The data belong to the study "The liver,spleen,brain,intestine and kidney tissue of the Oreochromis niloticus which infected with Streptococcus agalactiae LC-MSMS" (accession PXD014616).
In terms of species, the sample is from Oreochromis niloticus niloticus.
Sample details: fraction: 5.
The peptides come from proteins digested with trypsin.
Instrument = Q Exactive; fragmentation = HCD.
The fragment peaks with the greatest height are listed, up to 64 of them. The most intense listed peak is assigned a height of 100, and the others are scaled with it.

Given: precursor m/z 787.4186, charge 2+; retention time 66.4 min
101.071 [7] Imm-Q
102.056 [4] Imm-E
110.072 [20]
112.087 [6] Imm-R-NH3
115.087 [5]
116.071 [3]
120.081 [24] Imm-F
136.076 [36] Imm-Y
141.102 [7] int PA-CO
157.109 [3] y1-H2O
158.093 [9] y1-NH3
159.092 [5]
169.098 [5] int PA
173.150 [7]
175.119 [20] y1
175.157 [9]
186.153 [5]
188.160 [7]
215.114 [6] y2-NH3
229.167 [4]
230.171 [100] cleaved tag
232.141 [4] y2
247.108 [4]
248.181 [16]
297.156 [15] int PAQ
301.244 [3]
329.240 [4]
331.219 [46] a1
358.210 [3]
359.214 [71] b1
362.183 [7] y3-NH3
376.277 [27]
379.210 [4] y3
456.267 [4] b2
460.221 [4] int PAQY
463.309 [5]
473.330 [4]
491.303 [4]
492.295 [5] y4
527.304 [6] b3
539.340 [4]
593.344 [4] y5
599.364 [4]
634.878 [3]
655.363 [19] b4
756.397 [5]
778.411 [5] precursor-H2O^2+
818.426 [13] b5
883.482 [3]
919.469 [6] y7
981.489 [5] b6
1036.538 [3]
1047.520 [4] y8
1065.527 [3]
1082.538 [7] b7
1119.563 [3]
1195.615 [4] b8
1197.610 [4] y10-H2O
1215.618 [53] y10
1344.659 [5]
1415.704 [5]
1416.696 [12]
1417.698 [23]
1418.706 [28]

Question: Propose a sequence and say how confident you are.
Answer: (tmt)-EPAQYYTLFGR 99%

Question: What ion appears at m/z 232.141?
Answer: The signal at m/z 232.141 is annotated y2: the last 2 residues (GR), charge 1+.

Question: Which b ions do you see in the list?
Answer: b1, b2, b3, b4, b5, b6, b7 and b8.

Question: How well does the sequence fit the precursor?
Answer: Taking 787.4142 as the calculated m/z, the error equals +5.5 ppm.

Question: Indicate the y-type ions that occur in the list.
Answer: y1, y2, y3, y4, y5, y7, y8 and y10.